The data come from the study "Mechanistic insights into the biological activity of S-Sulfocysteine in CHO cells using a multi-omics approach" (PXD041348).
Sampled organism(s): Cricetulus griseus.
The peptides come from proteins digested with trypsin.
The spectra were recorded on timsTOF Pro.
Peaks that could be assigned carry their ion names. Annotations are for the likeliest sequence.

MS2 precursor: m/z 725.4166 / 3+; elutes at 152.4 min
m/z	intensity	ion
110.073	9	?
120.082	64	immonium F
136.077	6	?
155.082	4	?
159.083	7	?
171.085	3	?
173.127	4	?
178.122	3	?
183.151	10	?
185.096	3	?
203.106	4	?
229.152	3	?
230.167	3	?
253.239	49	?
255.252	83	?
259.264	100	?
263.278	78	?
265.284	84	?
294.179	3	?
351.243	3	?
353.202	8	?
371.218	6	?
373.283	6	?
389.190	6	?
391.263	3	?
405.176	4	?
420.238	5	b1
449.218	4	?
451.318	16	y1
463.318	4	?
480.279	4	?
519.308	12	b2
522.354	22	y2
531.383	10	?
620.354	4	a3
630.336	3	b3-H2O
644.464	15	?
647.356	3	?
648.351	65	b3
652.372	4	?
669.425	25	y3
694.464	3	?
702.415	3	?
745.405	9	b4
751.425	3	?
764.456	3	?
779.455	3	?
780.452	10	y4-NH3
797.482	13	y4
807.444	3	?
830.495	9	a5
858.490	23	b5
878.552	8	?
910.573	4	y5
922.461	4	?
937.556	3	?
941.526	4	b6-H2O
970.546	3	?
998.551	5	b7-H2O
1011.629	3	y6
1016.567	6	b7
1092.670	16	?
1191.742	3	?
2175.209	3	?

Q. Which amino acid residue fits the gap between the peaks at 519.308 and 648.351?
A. The difference is 129.043, which corresponds to glutamate (E), residue mass 129.043.

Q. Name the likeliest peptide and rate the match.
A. [+304.2071]-DVEPITGFTLQFAK[+304.2071]
Probability correct: 99%

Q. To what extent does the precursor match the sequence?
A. The computed m/z is 725.4166; the error is therefore 0.0 ppm.

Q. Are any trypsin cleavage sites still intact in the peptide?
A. Zero.

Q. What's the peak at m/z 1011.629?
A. m/z: 1011.629 | Ion: y6 | Description: the last 6 residues (TLQFAK), charge 1+